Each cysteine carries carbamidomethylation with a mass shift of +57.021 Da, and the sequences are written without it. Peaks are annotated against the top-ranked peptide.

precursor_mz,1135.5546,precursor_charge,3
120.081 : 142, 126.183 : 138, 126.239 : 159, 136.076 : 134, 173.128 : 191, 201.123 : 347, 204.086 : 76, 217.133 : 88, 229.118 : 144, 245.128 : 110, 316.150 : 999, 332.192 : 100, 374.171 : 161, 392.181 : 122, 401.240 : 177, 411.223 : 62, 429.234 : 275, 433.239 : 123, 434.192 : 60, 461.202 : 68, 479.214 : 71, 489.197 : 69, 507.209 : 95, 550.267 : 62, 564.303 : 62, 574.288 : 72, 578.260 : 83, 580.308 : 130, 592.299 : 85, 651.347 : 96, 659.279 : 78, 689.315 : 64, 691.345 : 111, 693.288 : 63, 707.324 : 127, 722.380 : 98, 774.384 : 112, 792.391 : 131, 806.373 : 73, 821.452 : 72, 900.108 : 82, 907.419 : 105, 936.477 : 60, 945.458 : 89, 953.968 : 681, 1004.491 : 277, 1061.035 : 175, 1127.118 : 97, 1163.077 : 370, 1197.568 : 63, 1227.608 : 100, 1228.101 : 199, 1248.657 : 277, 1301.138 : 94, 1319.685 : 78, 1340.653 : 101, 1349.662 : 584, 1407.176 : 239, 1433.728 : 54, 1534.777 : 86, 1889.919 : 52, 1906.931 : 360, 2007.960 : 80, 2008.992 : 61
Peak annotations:
ion	m/z
y3	332.192
y4	433.239
y5	580.308
y6	651.347
y7	722.380
y8	821.452
y9	936.477
y12	1248.657
y13	1319.685
y14	1433.728
y15	1534.777
y19	1906.931
y19++	953.968
y20	2007.960
y20++	1004.491
y21++	1061.035
y23++	1163.077
y24++	1227.608
y25++	1301.138
y26++	1349.662
y27++	1407.176
b2	201.123
b3	316.150
b4	429.234
b5	592.299
b6	707.324
y19-NH3	1889.919
y19-NH3++	945.458
y26-H2O++	1340.653
b5-H2O	574.288
b6-H2O	689.315
a2	173.128
a4	401.240
a5	564.303
internal-PF-CO	217.133
internal-LD	229.118
internal-PF	245.128
internal-PFE	374.171
internal-DLY	392.181
internal-DPFE	489.197
internal-DLYD	507.209
internal-PFEGF	578.260
internal-PFEGFL	691.345
imm F	120.081
imm Y	136.076
y24++ 13C	1228.101
Matches: {"SLDLYDPFEGFLTPSGMTNAPSKDVAAFTNAK": "secure"}
Elemental formula: C153H230N36O50S
Error: +4.0 ppm
Share of listed intensity explained: 84%
Cleavages seen: 22 of 31
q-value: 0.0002
Species: Brassica napus
Precursor neutral mass: 3403.642 Da
Termini: one end was not made by the enzyme
Order taken from the database: S1-L2, G10-F11, P14-M17, P21-K23, N30-K32

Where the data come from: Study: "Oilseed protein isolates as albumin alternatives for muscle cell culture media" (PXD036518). Experimental condition: organism: Brassica napus; material: rapeseed protein isolate; extract: alkaline extraction, acid precipitation, soluble at pH 7.2, ultrafiltration 3 kDa. Digestion: trypsin. The fragmentation method was HCD, and the measurements were made on Orbitrap Exploris 480.